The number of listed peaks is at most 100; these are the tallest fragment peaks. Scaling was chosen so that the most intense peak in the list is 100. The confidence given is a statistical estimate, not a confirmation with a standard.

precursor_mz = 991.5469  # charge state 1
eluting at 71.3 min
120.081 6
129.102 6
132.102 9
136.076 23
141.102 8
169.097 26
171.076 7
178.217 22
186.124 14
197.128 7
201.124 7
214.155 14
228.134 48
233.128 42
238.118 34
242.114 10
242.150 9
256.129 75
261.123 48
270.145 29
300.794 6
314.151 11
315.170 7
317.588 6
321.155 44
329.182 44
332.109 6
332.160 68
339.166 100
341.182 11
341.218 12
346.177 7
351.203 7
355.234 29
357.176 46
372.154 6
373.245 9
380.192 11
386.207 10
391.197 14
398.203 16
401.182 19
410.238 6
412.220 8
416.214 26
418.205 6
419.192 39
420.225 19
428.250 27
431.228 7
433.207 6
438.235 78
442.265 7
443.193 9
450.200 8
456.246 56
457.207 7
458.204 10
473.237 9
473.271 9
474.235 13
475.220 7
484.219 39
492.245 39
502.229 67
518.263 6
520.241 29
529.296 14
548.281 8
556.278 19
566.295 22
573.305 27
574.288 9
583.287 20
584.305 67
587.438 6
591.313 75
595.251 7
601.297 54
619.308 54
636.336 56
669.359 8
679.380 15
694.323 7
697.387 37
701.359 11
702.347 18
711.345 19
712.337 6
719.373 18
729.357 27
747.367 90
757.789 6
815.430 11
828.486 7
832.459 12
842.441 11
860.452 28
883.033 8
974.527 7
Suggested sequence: YPASTVQIL, 0.99
Explained intensity: 53%
Cleavages seen: 8 of 8
Source protein: Nucleolar protein 56 (NOP56, O00567)
Species: Homo sapiens
Measured neutral mass: 990.540 Da
Peaks accounted for: {"132.102": "y1", "136.076": "immonium Y", "233.128": "a2", "238.118": "PAS-H2O internal", "256.129": "PAS internal", "261.123": "b2", "329.182": "TVQ internal", "332.160": "b3", "341.218": "VQI internal", "355.234": "y3-H2O", "357.176": "PAST internal", "373.245": "y3", "391.197": "a4", "401.182": "b4-H2O", "416.214": "STVQ internal", "419.192": "b4", "442.265": "TVQI internal", "456.246": "PASTV internal", "492.245": "a5", "502.229": "b5-H2O", "520.241": "b5", "584.305": "PASTVQ internal", "591.313": "a6", "601.297": "b6-H2O", "619.308": "b6", "719.373": "a7", "729.357": "b7-H2O", "747.367": "b7", "828.486": "y8", "832.459": "a8", "842.441": "b8-H2O", "860.452": "b8", "974.527": "parent-NH3"}

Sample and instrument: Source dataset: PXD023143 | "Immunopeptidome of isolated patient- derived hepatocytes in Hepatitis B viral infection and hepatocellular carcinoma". Source species: Homo sapiens. Sample details: extract: HLA-I bound peptides (immunoprecipitation). There was no protease digestion in this experiment. Data were collected with HCD fragmentation on Orbitrap Fusion Lumos.